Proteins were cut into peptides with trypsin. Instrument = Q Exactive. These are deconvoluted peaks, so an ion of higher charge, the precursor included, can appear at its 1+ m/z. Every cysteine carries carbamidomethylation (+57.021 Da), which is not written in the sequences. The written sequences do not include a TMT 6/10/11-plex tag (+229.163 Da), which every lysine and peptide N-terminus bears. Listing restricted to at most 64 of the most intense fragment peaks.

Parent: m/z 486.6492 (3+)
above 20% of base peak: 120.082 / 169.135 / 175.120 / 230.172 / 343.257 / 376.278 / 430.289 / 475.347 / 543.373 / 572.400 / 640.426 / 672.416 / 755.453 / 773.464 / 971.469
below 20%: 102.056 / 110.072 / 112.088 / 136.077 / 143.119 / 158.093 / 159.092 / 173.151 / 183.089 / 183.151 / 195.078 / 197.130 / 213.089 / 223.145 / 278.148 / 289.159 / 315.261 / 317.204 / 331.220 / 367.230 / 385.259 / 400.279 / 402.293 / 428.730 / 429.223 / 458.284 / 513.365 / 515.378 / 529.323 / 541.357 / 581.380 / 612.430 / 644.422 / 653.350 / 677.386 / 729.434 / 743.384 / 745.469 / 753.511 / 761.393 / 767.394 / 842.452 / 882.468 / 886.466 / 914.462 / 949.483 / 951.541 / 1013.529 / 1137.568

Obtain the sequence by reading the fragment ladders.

Precursor at m/z 486.6492 and 3+, hence neutral mass 1456.926 Da.

y ladder, starting at 19.018 for water plus a proton, read from the C-terminus:
y1 376.278: +357.260 = K(+229.16)
y2 475.347: +99.069 = V
y3 572.400: +97.053 = P
End of the y ladder to MH+: 885.53 = an unassigned stretch

Take a proton (1.007) as the start and read the b series from the N-terminus:
b1 317.204: +316.197 = S with the terminal +229.16
b2 430.289: +113.085 = L/I
b3 543.373: +113.084 = L/I
b4 672.416: +129.043 = E
b5 773.464: +101.048 = T

The complement of y 572.400 lies 113.08 from b 773.464: L/I

The match is the peptide SLIETLPVK. Its calculated mass is 1456.927 Da. Note that the steps do not separate L from I.

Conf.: confident, 99%
Interpreted peaks: 102.056 (immonium E), 169.135 (internal-PV-CO), 197.130 (internal-PV), 230.172 (intact tag), 317.204 (b1), 376.278 (y1), 385.259 (y5-NH3(2+)), 402.293 (a2), 430.289 (b2), 475.347 (y2), 515.378 (a3), 543.373 (b3), 572.400 (y3), 644.422 (a4), 672.416 (b4), 745.469 (a5), 755.453 (b5-H2O), 773.464 (b5)